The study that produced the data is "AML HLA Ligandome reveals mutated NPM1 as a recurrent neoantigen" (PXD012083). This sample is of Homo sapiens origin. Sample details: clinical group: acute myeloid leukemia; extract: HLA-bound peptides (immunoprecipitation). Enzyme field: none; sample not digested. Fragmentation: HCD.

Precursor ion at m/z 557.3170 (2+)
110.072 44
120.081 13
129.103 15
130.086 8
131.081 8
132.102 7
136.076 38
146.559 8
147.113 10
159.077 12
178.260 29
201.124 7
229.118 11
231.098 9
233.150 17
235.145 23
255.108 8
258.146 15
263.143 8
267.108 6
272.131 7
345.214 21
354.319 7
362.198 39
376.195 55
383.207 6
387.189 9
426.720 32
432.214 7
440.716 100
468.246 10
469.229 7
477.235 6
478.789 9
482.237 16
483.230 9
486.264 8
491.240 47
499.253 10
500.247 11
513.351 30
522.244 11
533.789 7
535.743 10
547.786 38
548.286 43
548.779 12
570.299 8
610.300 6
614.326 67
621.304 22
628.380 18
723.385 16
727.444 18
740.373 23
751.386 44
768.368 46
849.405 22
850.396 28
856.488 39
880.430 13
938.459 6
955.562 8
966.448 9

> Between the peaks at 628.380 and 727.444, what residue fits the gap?
Delta = 99.064; match: valine (V) (residue mass 99.068).

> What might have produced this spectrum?
SAVEVDPIRK (99%)

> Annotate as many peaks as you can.
856.488 -> y7, 513.351 -> y4, 628.380 -> y5, 727.444 -> y6, 258.146 -> b3, 129.103 -> y1-H2O, 159.077 -> b2, 468.246 -> b5-H2O, 147.113 -> y1, 387.189 -> b4, 955.562 -> y8, 130.086 -> y1-NH3, 131.081 -> a2

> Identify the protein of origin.
SH2 domain-containing protein 3C (SH2D3C, Q8N5H7), residues 142 to 151.

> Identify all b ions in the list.
b2, b3 and b4.

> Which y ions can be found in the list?
y1, y4, y5, y6, y7 and y8.